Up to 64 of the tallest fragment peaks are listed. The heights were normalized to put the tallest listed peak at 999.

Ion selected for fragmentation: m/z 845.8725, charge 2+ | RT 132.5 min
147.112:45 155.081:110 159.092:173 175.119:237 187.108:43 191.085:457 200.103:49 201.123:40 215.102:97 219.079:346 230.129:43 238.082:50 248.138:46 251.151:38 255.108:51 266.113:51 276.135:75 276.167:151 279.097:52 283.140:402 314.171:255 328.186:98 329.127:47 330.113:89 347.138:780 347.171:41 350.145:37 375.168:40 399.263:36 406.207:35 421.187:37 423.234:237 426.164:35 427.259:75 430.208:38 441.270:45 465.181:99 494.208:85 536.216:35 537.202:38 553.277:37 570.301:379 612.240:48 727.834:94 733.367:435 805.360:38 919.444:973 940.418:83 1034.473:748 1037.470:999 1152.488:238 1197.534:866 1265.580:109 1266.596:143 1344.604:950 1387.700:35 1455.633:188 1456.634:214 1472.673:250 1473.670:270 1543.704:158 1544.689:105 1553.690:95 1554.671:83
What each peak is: 175.119 (y_1 +R), 276.167 (y_2 +T), 423.234 (y_3 +F), 570.301 (y_4 +F), 733.367 (y_5 +Y), 919.444 (y_6 +W), 1034.473 (y_7 +D), 1197.534 (y_8 +Y), 1344.604 (y_9 +F), 1472.673 (y_10 +Q), 1543.704 (y_11 +A), 219.079 (b_2 +M[+15.9949]A), 347.138 (b_3 +Q), 494.208 (b_4 +F), 406.207 (y_3-NH3), 553.277 (y_4-NH3), 1455.633 (y_10-NH3), 727.834 (y_10-H2O++), 155.081 (b_2-CH4SO), 283.140 (b_3-CH4SO), 329.127 (b_3-H2O), 330.113 (b_3-NH3), 430.208 (b_4-CH4SO), 191.085 (a_2), 200.103 (int AQ), 248.138 (int QF-CO), 276.135 (int QF), 279.097 (int YD), 347.171 (int AQF), 426.164 (int FYD), 159.092 (imm W), 1456.634 (y_10-NH3 M+1), 1473.670 (y_10 M+1)
Call: M[+15.9949]AQFYDWYFFTR
Probability: 0.99
PTMs: oxidation on M1 | Chemical formula: C83H103N17O20S | Calculated mass: 1689.7286 Da | Mass error: +1.1 ppm | Backbone bonds with an ion: 11 of 11 | Observed mass: 1689.730 Da | Stretches of unproven order: none

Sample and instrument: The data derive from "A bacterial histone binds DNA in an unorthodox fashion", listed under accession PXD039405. The sample: organism: Bdellovibrio bacteriovorus; material: cells; extract: whole cell extract; method: Q Exactive, HCD, 120 min gradient. Enzyme used for proteolysis: trypsin. Fragmented using HCD.